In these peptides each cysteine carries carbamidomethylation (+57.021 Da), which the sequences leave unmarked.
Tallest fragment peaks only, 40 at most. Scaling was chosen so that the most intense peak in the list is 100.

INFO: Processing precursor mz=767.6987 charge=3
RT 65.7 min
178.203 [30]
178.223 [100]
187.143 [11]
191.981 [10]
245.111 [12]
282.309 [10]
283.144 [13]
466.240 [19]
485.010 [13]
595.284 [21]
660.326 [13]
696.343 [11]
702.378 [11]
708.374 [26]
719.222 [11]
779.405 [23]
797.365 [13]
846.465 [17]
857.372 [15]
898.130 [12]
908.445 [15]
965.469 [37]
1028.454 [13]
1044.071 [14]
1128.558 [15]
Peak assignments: 466.240 [y(4)], 595.284 [y(5) +E], 708.374 [y(6) +L], 779.405 [y(7) +A], 908.445 [y(8) +E], 965.469 [y(9) +G], 797.365 [b(13)²⁺]
Potential peptides:
1) ATLHK[GG]YEESYGEALEGFSR 0.90
Elemental formula: C101H149N27O35
Calculated mass: 2300.0709 Da
Precursor error: +1.4 ppm
Matched intensity: 32%
Bonds covered: 6 of 18
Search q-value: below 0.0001
Residues whose order the peaks leave open: A1-Y10, G16-R19

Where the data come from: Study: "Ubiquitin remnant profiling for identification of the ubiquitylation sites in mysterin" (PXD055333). The biological source of the sample is Homo sapiens. Recorded for this sample: strain: HEK293T; material: cells; genotype: mysterin wild type overexpression; extract: K-ε-GG ubiquitin remnant peptide enrichment. Peptides were generated by digestion with trypsin. The instrument in this experiment was Orbitrap Fusion Lumos; ions were fragmented by HCD.